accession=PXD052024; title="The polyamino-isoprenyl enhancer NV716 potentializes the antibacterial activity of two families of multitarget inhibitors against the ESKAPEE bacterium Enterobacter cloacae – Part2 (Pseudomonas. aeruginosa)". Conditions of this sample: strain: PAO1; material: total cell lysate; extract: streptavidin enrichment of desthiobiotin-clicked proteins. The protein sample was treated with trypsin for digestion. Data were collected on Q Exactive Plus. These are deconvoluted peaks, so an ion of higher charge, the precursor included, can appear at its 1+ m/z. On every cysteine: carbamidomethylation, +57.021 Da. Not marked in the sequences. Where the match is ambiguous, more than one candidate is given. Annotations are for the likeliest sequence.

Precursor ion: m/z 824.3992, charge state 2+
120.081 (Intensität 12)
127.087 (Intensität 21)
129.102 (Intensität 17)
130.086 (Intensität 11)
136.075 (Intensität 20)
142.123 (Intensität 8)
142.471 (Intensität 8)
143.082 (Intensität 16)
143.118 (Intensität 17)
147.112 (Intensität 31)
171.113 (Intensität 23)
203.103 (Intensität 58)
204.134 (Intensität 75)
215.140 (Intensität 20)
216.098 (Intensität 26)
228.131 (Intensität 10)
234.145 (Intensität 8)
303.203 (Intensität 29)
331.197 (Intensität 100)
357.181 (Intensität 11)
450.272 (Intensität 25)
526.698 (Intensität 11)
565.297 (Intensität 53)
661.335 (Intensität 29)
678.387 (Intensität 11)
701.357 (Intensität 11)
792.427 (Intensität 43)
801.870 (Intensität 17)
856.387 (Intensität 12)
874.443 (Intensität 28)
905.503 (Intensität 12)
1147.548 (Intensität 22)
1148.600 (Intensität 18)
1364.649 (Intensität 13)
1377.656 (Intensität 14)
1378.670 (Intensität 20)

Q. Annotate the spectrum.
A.
204.13	y2
565.30	y5
792.43	y7
147.11	y1
303.20	y3
450.27	y4
1378.67	y12 13C
1148.60	y10
129.10	y1-18
143.08	b2
1377.66	y12
905.50	y8
120.08	imm(F)
856.39	b8
678.39	y6
130.09	y1-17

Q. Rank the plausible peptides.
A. AAQNDDQLNIDFVGK (prob. 99%)

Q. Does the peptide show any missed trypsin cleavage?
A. No missed cleavages.

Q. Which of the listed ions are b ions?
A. b2 and b8.

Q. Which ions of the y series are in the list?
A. y1, y2, y3, y4, y5, y6, y7, y8, y10 and y12.

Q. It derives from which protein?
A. Trigger factor (tig, Q9I2U2), residues 157 to 171.